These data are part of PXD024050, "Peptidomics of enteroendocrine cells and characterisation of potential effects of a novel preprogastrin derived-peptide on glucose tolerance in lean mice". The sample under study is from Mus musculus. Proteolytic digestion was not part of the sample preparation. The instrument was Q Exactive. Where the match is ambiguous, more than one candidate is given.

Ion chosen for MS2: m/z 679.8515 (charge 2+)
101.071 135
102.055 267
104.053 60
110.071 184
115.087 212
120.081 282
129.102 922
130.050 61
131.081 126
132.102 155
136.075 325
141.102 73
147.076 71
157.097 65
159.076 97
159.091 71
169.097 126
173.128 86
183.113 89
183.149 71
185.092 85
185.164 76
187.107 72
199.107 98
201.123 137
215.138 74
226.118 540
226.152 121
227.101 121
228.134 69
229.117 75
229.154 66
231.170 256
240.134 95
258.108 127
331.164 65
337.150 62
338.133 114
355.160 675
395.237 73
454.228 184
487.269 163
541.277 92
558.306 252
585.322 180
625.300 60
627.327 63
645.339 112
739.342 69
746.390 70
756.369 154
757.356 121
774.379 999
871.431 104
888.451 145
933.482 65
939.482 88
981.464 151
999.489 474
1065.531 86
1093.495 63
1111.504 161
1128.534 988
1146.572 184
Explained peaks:
132.10: y1 +L
231.17: y2 +V
585.32: y5 +PQE
487.27: b4
558.31: b5 +A
645.34: b6 +S
774.38: b7 +E
871.43: b8 +P
999.49: b9 +Q
1128.53: b10 +E
541.28: b5-NH3
627.33: b6-H2O
756.37: b7-H2O
757.36: b7-NH3
1111.50: b10-NH3
746.39: a7
337.15: int EPQ-H2O
355.16: int EPQ
454.23: int PQEV
101.07: imm(Q)
102.06: imm(E)
104.05: imm(M)
Rank 1: KMNLASEPQEVL, 99%
Modified residues: none
Molecular formula: C58H99N15O20S
Calculated mass: 1357.6912 Da
Intensity explained: 50%
Bonds covered: 8 of 11
Protein match: PDZ and LIM domain protein 1 (Pdlim1, O70400)
Observed mass: 1357.688 Da